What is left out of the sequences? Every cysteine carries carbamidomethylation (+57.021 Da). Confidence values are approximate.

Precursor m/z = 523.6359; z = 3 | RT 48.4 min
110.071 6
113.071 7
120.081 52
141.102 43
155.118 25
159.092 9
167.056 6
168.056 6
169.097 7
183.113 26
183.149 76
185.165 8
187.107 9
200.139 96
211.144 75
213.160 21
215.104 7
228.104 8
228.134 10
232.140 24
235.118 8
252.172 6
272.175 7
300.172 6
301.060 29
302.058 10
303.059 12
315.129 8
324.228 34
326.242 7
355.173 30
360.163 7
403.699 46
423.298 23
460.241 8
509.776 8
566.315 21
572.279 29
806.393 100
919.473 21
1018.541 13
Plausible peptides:
- NLPLIVLPHGGPEGR - confident, 99%
Modifications: none
Explained intensity: 70%
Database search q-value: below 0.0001
Protein: Acylamino-acid-releasing enzyme (CCNA_01100, A0A0H3C6H0)
Protein positions: 407-421
Observed mass: 1567.886 Da
Fragment annotation: 806.393 -> y8, 200.139 -> a2, 183.149 -> LP-CO internal, 211.144 -> LP internal, 403.699 -> y8^2+, 324.228 -> LPL internal, 355.173 -> y7^2+, 572.279 -> y6, 232.140 -> y2, 423.298 -> PLIV internal, 213.160 -> IV internal, 919.473 -> y9, 566.315 -> y11^2+, 1018.541 -> y10, 228.134 -> b2, 509.776 -> y10^2+, 235.118 -> PH internal, 460.241 -> y9^2+, 185.165 -> IV-CO internal, 326.242 -> LIV internal, 110.071 -> imm(H)

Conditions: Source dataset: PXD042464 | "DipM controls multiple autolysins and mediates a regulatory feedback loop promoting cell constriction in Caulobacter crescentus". The origin of the sample is Caulobacter vibrioides. Experimental condition: strain: NA1000 derivative; material: cells; extract: anti-FLAG co-immunoprecipitation after formaldehyde crosslinking. Protein cleavage by trypsin. MS instrument: Q Exactive Plus | fragmentation: HCD.